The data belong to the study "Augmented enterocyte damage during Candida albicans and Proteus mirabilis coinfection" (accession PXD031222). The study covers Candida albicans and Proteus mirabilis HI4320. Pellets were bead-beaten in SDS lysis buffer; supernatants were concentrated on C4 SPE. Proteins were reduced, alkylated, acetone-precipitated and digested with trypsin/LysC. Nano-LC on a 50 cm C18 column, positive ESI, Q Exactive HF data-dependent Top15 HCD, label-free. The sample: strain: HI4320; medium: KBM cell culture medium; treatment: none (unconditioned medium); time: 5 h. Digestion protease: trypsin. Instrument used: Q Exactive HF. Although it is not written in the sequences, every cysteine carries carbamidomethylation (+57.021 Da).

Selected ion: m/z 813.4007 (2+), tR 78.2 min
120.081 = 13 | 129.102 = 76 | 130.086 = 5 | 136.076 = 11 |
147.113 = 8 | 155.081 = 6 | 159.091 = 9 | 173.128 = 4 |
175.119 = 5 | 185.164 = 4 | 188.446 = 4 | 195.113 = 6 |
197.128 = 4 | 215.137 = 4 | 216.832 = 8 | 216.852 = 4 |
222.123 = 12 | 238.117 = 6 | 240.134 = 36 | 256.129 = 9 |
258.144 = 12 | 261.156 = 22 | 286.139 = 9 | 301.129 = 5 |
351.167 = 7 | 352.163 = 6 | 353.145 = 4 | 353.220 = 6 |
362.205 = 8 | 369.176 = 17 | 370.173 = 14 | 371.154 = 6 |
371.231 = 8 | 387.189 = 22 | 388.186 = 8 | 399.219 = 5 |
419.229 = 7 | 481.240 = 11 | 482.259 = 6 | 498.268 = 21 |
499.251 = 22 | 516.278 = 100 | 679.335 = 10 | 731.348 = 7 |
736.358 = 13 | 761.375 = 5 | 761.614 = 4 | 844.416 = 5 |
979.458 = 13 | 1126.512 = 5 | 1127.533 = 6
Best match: EKELFGWGYPGTNK 0.99
Chemical formula: C76H108N18O22
Theoretical neutral mass: 1624.7886 Da
Intensity explained: 79%
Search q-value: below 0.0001
From protein: Na(+)-translocating NADH-quinone reductase subunit A (nqrA, B4EUT4)
Stretches of unproven order: E1-K2, G6-W7
Explained peaks:
120.081 = 13 "F immonium" | 129.102 = 76 "y1-H2O" | 130.086 = 5 "y1-NH3" | 136.076 = 11 "Y immonium" |
147.113 = 8 "y1" | 155.081 = 6 "PG internal" | 159.091 = 9 "W immonium" | 173.128 = 4 "n/a" |
175.119 = 5 "n/a" | 185.164 = 4 "n/a" | 188.446 = 4 "n/a" | 195.113 = 6 "n/a" |
197.128 = 4 "n/a" | 215.137 = 4 "n/a" | 216.832 = 8 "n/a" | 216.852 = 4 "n/a" |
222.123 = 12 "n/a" | 238.117 = 6 "PGT-H2O internal" | 240.134 = 36 "b2-H2O" | 256.129 = 9 "PGT internal" |
258.144 = 12 "b2" | 261.156 = 22 "y2" | 286.139 = 9 "n/a" | 301.129 = 5 "GWG internal" |
351.167 = 7 "n/a" | 352.163 = 6 "n/a" | 353.145 = 4 "n/a" | 353.220 = 6 "KEL-H2O internal" |
362.205 = 8 "y3" | 369.176 = 17 "b3-H2O" | 370.173 = 14 "PGTN internal" | 371.154 = 6 "n/a" |
371.231 = 8 "KEL internal" | 387.189 = 22 "b3" | 388.186 = 8 "n/a" | 399.219 = 5 "n/a" |
419.229 = 7 "y4" | 481.240 = 11 "n/a" | 482.259 = 6 "b4-H2O" | 498.268 = 21 "y5-H2O" |
499.251 = 22 "y5-NH3" | 516.278 = 100 "y5" | 679.335 = 10 "y6" | 731.348 = 7 "b13-H2O++" |
736.358 = 13 "y7" | 761.375 = 5 "n/a" | 761.614 = 4 "n/a" | 844.416 = 5 "n/a" |
979.458 = 13 "y9" | 1126.512 = 5 "y10" | 1127.533 = 6 "n/a"